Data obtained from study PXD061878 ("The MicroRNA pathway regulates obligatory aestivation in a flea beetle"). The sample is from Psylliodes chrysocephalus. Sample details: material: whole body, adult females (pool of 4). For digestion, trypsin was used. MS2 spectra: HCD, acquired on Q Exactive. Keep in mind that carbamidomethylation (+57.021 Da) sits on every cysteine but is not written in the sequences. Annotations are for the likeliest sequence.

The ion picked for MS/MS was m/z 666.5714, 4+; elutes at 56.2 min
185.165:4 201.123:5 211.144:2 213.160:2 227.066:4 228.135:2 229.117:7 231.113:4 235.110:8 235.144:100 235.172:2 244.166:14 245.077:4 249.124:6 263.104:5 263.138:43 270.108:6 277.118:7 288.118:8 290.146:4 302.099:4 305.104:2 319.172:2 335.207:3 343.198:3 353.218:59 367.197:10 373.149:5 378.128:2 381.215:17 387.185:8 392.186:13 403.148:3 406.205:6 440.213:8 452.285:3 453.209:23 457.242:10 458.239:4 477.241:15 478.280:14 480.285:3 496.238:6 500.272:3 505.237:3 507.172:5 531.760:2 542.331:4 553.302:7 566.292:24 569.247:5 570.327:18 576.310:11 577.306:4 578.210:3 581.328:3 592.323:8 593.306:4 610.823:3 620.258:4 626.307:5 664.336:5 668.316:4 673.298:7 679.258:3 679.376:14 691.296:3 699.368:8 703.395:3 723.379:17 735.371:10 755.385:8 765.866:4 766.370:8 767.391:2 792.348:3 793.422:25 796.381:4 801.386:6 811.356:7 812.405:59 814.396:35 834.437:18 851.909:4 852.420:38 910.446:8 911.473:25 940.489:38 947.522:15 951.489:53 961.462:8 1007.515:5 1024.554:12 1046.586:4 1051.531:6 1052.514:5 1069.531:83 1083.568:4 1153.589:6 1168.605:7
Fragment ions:
y2 +PK 244.166
y4 +PH 478.280
y5 +N 592.323
y6 +Y 755.385
y7 +G 812.405
y8 +V 911.473
y9 +L 1024.554
y10 +E 1153.589
y10^2 577.306
y13^2 +DDF 765.866
y14^2 +A 801.386
y15^2 +T 851.909
b3 +KVD 343.198
b4 +N 457.242
b5 +I 570.327
b6 +E 699.368
b7 +D 814.396
b8 +F 961.462
b9^2 +T 531.760
b2-NH3 211.144
b4-NH3 440.213
b5-NH3 553.302
b7-H2O 796.381
b12-H2O^2 673.298
b14-H2O^2 811.356
a5 542.331
int(ADD) 302.099
int(DDF) 378.128
int(TADD) 403.148
int(DDFE) 507.172
y13^2 13C 766.370
Proposed sequence: KVDNIEDFTADDFELVGYNPHPK - secure
Modifications: none
Formula: C120H175N29O40
Mass error: +0.5 ppm
Explained intensity: 27%
Bonds covered: 16 of 22
Protein match: Thymidylate synthase (PSYICH_LOCUS6536, A0A9P0GDT3)
Residues: 356-378
Species: Psylliodes chrysocephalus
Measured neutral mass: 2662.256 Da
Residues the ladder does not order: K1-D3, D11-F13, P20-H21, P22-K23
Probable co-eluting peptide: GTEVIVAAVESMK/2 at m/z 667.36, with b3 288.118, b4 387.185, b5 500.272, y6 664.336, y7 735.371, y8 834.437, y9 947.522, y10 1046.586